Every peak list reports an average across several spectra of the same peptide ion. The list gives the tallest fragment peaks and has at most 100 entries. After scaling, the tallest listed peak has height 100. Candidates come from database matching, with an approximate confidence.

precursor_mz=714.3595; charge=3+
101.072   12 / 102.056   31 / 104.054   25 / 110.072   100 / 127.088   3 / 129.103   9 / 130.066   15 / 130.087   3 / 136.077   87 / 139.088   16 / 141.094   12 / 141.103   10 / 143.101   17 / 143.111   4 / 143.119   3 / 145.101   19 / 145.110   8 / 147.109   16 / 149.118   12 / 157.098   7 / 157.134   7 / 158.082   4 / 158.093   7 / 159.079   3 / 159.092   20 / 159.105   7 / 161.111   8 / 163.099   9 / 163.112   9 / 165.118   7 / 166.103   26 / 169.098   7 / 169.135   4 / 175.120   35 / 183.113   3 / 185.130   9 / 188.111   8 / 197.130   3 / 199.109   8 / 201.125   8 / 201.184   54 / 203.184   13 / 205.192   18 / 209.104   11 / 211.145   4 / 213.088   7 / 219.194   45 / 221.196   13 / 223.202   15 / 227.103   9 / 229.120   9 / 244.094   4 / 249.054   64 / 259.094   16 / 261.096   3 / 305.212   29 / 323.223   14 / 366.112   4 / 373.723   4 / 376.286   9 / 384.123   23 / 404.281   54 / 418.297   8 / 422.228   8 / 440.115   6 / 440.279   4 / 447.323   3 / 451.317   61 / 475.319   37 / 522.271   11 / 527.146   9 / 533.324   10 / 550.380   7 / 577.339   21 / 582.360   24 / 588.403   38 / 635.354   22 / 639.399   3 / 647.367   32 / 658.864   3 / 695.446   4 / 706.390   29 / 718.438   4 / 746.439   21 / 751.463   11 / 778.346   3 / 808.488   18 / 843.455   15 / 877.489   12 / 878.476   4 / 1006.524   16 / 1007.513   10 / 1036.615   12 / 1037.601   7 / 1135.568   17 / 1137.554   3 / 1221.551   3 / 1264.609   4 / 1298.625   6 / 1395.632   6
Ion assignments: Imm-E at 102.056, Imm-M at 104.054, Imm-H at 110.072, Imm-Y at 136.077, y1-NH3 at 158.093, y1 at 175.120, cleaved tag at 305.212, a1 at 376.286, b1 at 404.281, y7^2 at 422.228, y4 at 522.271, b2 at 533.324, y5 at 635.354, b3 at 647.367, y6 at 706.390, a4 at 718.438, b4 at 746.439, y7 at 843.455, b5 at 877.489, b6 at 1006.524, b6 M+1 at 1007.513, b7 at 1135.568, y10 at 1264.609, b8 at 1298.625, y11 at 1395.632
Best candidate: (itraq8)-VENVMEEYHAIFAER
Probability correct: 0.99
Mods: an iTRAQ 8-plex tag on the N-terminus
Elemental formula: C88[13C]7H145N24[15N]O29S
Explained intensity: 39%
Backbone bonds with an ion: 12 of 14
Protein: Transcriptional activator protein NhaR (nhaR, P0A9G2)
Organism: Escherichia coli
Order not fixed by the main ion series: F12-E14

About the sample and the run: The sample was sourced from Escherichia coli. Fragmentation | HCD.